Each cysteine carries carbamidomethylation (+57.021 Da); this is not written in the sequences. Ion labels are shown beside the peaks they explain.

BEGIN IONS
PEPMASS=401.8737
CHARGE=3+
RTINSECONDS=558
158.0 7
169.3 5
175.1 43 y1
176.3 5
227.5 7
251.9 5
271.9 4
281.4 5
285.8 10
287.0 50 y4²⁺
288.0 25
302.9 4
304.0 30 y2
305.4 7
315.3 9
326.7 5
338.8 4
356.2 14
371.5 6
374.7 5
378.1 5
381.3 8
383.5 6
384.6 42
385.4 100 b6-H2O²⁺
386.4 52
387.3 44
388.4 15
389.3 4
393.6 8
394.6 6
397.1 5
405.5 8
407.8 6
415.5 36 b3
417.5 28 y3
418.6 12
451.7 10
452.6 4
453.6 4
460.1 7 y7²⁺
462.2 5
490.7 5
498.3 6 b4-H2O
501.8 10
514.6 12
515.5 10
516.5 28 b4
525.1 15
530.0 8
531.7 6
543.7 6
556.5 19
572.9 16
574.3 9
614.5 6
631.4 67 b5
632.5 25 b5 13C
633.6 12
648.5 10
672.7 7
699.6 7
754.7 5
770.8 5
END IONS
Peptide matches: {"REETDRLER": 0.95}
Chemical formula: C47H82N18O19; Theoretical neutral mass: 1202.6004 Da; Source protein: Secreted protein (SLIV_05455, A0ABN4DNC0); Neutral mass: 1202.599 Da; Residues the ladder does not order: R1-E2

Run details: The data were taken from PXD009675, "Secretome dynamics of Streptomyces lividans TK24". The sample derives from Streptomyces lividans TK24. Experimental condition: strain: TK24; material: culture supernatant (secretome); medium: minimal medium; time: late-log exponential phase; method: in-solution digestion. The peptides come from proteins digested with trypsin. The fragments were produced by CID. Fragment tolerance: 0.5 m/z.